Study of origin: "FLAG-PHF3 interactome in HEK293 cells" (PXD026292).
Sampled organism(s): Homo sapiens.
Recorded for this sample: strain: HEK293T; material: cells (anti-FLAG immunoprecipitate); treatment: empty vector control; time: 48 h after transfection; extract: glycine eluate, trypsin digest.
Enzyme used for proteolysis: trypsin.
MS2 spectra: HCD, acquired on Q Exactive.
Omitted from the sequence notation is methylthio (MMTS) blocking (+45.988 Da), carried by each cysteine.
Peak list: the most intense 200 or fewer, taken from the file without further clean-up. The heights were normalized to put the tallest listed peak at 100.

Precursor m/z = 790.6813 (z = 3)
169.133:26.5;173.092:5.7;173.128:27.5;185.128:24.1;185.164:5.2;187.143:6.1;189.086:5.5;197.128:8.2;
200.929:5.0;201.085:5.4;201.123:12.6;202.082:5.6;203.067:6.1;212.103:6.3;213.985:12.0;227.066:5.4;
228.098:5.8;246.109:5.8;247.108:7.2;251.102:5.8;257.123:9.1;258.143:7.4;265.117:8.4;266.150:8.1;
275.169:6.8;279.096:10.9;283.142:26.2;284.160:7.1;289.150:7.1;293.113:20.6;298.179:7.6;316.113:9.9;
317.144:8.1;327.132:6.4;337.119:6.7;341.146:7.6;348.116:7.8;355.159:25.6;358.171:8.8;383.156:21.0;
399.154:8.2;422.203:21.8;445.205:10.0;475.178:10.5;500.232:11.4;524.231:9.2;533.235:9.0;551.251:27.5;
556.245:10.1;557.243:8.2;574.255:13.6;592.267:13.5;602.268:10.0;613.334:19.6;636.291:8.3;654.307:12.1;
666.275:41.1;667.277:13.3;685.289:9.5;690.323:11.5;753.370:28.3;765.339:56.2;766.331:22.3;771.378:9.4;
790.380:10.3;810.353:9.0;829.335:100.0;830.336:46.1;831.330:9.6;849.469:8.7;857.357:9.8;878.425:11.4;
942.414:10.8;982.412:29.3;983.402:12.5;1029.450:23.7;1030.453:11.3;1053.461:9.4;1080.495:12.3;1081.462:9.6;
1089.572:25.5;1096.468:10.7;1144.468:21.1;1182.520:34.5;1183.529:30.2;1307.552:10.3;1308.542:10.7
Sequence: ALAEDATVYEYDSIYDEM(+15.99)QK [confident, 99%]
Precursor mass error: -1.5 ppm; Source protein: Nuclear speckle splicing regulatory protein 1 (NSRP1, Q9H0G5); Neutral mass: 2369.022 Da; Order not fixed by the main ion series: A1-L2, A3-D5, A6-V8, Y9-E10, Q19-K20
Interpreted peaks:
m/z 185.128: b2
m/z 258.143: y2-NH3
m/z 275.169: y2
m/z 316.113: int(AED)
m/z 422.203: y3
m/z 500.232: b5
m/z 533.235: y4-H2O
m/z 551.251: y4
m/z 654.307: b7-H2O
m/z 666.275: y5
m/z 667.277: y5 isotope
m/z 753.370: b8-H2O
m/z 765.339: y6-CH4SO
m/z 771.378: b8
m/z 829.335: y6
m/z 830.336: y6 isotope
m/z 878.425: y7-CH4SO
m/z 942.414: y7
m/z 1029.450: y8
m/z 1030.453: y8 isotope
m/z 1144.468: y9
m/z 1307.552: y10